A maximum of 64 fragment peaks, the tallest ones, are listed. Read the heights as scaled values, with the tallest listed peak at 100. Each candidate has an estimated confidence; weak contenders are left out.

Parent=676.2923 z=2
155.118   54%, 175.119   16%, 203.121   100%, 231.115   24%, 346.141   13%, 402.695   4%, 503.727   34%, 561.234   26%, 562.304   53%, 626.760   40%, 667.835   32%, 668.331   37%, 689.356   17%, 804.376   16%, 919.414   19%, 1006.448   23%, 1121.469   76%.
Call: VMDSN(+0.98)DQEKER [0.99]
Chemical formula: C52H86N16O24S | Theoretical neutral mass: 1350.5722 Da | Error: -1.6 ppm | Intensity explained: 70% | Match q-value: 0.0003 | Protein: Large ribosomal subunit assembly factor BipA (typA, Q88CY5) | Position in protein: 42-52 | Species: Pseudomonas putida | Observed mass: 1350.570 Da | Stretches of unproven order: Q7-E10
Fragment assignments: 175.119 = y1 | 203.121 = a2 | 231.115 = b2 | 346.141 = b3 | 402.695 = y6 2+ | 503.727 = y8 2+ | 561.234 = y9 2+ | 626.760 = y10 2+ | 689.356 = y5 | 804.376 = y6 | 919.414 = y7 | 1006.448 = y8 | 1121.469 = y9

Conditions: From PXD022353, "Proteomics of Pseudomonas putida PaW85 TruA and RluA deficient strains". The sample was taken from Pseudomonas putida KT2440. Sample conditions: strain: PaW85 (KT2440 isogenic); material: whole cells; genotype: wild type; medium: M9 glucose + casamino acids; time: mid-log phase. Proteins were subjected to digestion with trypsin. These spectra were measured on LTQ Orbitrap XL.